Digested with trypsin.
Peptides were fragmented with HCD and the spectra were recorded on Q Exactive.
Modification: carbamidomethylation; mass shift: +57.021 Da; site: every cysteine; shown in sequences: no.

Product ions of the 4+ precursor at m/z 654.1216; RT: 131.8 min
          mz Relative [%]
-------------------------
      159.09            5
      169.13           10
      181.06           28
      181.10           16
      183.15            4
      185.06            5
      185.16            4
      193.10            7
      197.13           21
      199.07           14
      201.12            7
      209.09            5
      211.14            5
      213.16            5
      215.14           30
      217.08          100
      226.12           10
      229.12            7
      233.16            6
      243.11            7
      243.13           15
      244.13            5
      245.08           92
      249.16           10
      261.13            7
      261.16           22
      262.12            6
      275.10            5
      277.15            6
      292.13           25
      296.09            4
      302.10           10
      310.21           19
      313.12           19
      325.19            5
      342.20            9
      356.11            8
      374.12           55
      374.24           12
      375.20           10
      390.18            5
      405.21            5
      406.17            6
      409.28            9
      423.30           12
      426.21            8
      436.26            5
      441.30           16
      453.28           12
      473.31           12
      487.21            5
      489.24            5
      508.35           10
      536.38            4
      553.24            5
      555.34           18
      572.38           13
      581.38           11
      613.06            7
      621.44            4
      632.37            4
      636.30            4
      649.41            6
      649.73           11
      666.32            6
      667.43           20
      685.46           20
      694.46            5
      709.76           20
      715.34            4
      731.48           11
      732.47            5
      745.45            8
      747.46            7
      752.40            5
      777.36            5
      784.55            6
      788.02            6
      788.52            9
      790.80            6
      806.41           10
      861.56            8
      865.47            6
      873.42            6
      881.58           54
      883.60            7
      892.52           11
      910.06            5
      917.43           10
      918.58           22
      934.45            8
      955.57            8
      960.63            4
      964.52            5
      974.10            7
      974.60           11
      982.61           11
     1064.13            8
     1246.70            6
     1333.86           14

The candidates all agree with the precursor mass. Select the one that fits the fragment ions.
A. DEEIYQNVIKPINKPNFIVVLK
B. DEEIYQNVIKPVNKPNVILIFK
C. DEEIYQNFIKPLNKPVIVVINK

C, i.e. DEEIYQNFIKPLNKPVIVVINK. For the b and y ions, the match counts are 10 for A, 9 for B and 20 for C.

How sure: 99%
Interpreted peaks:
| m/z | ion |
|---|---|
| 261.16 | y2 |
| 374.24 | y3 |
| 473.31 | y4 |
| 572.38 | y5 |
| 685.46 | y6 |
| 881.58 | y8 |
| 441.30 | y8 2+ |
| 1333.86 | y12 |
| 667.43 | y12 2+ |
| 731.48 | y13 2+ |
| 788.02 | y14 2+ |
| 861.56 | y15 2+ |
| 918.58 | y16 2+ |
| 982.61 | y17 2+ |
| 1064.13 | y18 2+ |
| 709.76 | y18 3+ |
| 747.46 | y19 3+ |
| 245.08 | b2 |
| 374.12 | b3 |
| 487.21 | b4 |
| 244.13 | y2-NH3 |
| 910.06 | y16-NH3 2+ |
| 974.10 | y17-NH3 2+ |
| 356.11 | b3-H2O |
| 217.08 | a2 |
| 169.13 | internal PV-CO |
| 183.15 | internal PL-CO |
| 185.16 | internal VI-CO |
| 197.13 | internal PV |
| 211.14 | internal PL |
| 213.16 | internal VI |
| 215.14 | internal EI-CO |
| 243.11 | internal QN |
| 243.13 | internal EI |
| 249.16 | internal IY-CO |
| 262.12 | internal NF |
| 277.15 | internal IY |
| 292.13 | internal YQ |
| 310.21 | internal PVI |
| 325.19 | internal PLN |
| 375.20 | internal NFI |
| 390.18 | internal QNF |
| 405.21 | internal IYQ |
| 409.28 | internal PVIV |
| 453.28 | internal KPLN |
| 553.24 | internal YQNF |
| 621.44 | internal PVIVVI |
| 649.41 | internal PLNKPV |
| 788.52 | y14 2+ iso1 |
| 974.60 | y17-NH3 2+ iso1 |
Probably mixed in: DGELFIEGVSLK (2+), giving b3 302.10, y6 632.37, y7 745.45, y8 892.52